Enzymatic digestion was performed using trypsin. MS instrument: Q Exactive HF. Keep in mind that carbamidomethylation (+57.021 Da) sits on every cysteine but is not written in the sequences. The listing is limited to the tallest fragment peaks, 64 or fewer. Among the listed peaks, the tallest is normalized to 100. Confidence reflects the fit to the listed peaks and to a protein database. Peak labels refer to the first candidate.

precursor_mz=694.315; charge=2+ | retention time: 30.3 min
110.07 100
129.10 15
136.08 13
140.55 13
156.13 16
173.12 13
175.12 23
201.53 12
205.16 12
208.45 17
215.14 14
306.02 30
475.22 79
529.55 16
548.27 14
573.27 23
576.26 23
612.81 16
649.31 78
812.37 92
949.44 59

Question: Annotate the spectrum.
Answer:
- 110.07: imm. H
- 136.08: imm. Y
- 175.12: y1
- 475.22: y7^2+
- 548.27: a5
- 573.27: y9^2+
- 576.26: b5
- 649.31: y5
- 812.37: y6
- 949.44: y7

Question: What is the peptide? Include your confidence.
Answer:
* (pyro)-QMPVHYGCKER	0.99

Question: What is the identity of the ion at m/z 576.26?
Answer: m/z 576.26, ion b5, the first 5 residues (QMPVH), charge 1+.